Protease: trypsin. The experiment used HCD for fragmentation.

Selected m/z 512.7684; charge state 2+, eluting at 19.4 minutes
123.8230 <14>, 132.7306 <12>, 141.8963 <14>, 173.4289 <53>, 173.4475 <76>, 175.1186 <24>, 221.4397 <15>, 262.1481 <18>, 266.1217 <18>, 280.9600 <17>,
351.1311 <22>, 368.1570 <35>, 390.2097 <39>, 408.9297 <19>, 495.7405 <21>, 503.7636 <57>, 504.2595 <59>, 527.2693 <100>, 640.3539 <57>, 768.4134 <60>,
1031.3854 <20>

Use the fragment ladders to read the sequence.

Precursor record: m/z 512.7684 | charge 2+ | neutral mass 1023.522 Da.

y series, read from the C-terminus, beginning at water plus a proton (19.018):
y1 175.1186: +156.1008 = R
y2 262.1481: +87.0295 = S
y3 390.2097: +128.0616 = Q
y4 527.2693: +137.0596 = H
y5 640.3539: +113.0846 = L/I
y6 768.4134: +128.0595 = Q
From: last y ion; to: whole peptide (MH+); difference: 256.12 = a mass that would fit Q + Q

That gives [gap 256.12]QLHQSR; these steps do not settle the rest. L = Leu or Ile.

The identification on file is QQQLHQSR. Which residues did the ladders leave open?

- QQ: calculated 256.117, observed 256.12
The peptide's calculated mass is 1023.521 Da.

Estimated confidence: confident, 99%
Marked peaks:
y(1): 175.1186
y(2): 262.1481
b(3)-NH3: 368.1570
y(3): 390.2097
precursor-H2O++: 503.7636
precursor-NH3++: 504.2595
y(4): 527.2693
y(5): 640.3539
y(6): 768.4134